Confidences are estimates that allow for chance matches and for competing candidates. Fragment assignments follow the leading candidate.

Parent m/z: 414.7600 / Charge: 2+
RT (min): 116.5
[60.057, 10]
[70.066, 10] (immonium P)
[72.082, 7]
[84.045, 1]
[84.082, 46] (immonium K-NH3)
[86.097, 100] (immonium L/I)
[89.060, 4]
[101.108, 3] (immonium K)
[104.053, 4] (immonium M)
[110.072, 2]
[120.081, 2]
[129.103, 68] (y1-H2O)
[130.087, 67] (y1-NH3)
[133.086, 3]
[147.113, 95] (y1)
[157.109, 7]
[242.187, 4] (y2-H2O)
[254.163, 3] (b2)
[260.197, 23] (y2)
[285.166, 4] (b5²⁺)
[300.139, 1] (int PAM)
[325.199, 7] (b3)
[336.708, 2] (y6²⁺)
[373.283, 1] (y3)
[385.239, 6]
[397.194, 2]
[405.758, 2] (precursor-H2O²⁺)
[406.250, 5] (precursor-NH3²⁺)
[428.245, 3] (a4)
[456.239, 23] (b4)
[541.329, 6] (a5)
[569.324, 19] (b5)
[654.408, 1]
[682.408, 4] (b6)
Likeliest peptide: RPAMLLK [high]
Modifications: none
Chemical formula: C37H69N11O8S
Theoretical neutral mass: 827.5051 Da
Matched intensity: 92%
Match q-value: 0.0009
Taxon: Helicobacter pylori
Residues the ladder does not order: none

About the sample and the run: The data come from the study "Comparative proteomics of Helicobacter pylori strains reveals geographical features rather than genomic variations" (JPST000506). Recorded for this sample: organism: Helicobacter pylori. Peptides were produced with trypsin as the protease.